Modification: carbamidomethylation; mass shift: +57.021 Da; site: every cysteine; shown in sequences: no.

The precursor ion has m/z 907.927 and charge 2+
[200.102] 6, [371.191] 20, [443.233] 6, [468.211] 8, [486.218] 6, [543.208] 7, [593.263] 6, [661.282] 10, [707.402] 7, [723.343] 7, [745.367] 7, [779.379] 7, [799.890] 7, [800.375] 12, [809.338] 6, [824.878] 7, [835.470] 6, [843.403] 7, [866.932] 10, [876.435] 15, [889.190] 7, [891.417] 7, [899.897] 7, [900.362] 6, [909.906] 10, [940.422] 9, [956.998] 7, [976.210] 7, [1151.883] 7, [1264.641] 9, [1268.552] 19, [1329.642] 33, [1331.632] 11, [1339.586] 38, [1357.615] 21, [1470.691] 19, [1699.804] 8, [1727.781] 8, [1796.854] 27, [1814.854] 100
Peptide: EQLDPDELETITM(+15.99)HK
Estimated probability: 0.90
Mods: oxidation on M13
Formula: C76H123N19O30S
Monoisotopic mass: 1813.8404 Da
Organism: Mus musculus
Neutral mass: 1813.839 Da
Order not shown by the fragments: P5-L8, E9-K15
Peak assignments: b3 = 371.19; b4-H2O = 468.21; b4 = 486.22; y13++ = 779.38; y14++ = 843.40; b8 = 940.42; y11 = 1329.64

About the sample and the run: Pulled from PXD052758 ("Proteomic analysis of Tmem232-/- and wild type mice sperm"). The analysed material came from Mus musculus. For digestion, trypsin was used. The data come from timsTOF Pro. Peaks come from MaxQuant's processed lists, in which most multiply charged fragments are given as 1+.